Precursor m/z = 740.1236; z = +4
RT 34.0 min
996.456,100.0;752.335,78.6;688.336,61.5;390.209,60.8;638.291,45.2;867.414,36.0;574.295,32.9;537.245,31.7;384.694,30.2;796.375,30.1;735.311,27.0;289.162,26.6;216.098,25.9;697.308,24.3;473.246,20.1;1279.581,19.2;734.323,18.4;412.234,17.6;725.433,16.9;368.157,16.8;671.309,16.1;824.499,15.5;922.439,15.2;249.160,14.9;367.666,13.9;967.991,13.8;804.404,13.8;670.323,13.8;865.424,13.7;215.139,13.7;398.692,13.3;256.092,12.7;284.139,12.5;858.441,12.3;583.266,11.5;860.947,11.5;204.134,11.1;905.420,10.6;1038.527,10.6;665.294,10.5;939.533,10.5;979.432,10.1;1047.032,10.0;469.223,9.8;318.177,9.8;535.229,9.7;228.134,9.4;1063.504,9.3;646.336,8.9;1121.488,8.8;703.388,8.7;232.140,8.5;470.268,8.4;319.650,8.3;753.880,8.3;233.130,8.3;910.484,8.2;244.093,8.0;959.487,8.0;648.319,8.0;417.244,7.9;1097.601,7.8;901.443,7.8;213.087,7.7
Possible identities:
  MTVHNNVAEPWKVTLVDTGLNTM[Oxidation]TGGR (99%)
Modified residues: oxidation on M23; Calculated mass: 2956.4535 Da; Precursor error: +4.0 ppm; Intensity explained: 79%; Bonds covered: 20 of 26; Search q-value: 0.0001; From protein: Glucose-1-phosphate cytidylyltransferase (rfbF, C7G9D9); Residues: 84-110
Peak assignments: int(TL) = 215.139, int(NT) = 216.098, int(LN) = 228.134, y2 = 232.140, int(PW) = 284.139, y3 = 289.162, y6(2+) = 319.650, y7-H2O(2+) = 367.666, y7-NH3(2+) = 368.157, y4 = 390.209, b7(2+) = 398.692, int(PWK) = 412.234, b4 = 469.223, y5-CH4SO = 473.246, y5 = 537.245, b15(3+) = 574.295, b5 = 583.266, y6 = 638.291, y7-CH4SO = 688.336, b6 = 697.308, int(PWKVTL) = 725.433, y7-H2O = 734.323, y7-NH3 = 735.311, y7 = 752.335, b13(2+) = 753.880, b7 = 796.375, b14(2+) = 804.404, y9-CH4SO = 858.441, b15(2+) = 860.947, y8 = 865.424, b8 = 867.414, y9-NH3 = 905.420, b16(2+) = 910.484, y9 = 922.439, b17-NH3(2+) = 959.487, b17(2+) = 967.991, b9-NH3 = 979.432, b9 = 996.456, b19(2+) = 1047.032, y11-NH3 = 1121.488, b11 = 1279.581

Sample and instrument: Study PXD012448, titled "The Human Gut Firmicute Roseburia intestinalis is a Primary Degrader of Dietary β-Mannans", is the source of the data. The sample analysed here came from Roseburia intestinalis L1-82. Conditions of this sample: strain: L1-82; genome: PRJNA30005; medium: YCFA with 0.5% glucose; time: mid-exponential phase. Digestion enzyme: trypsin. MS/MS on Q Exactive, fragmentation by HCD.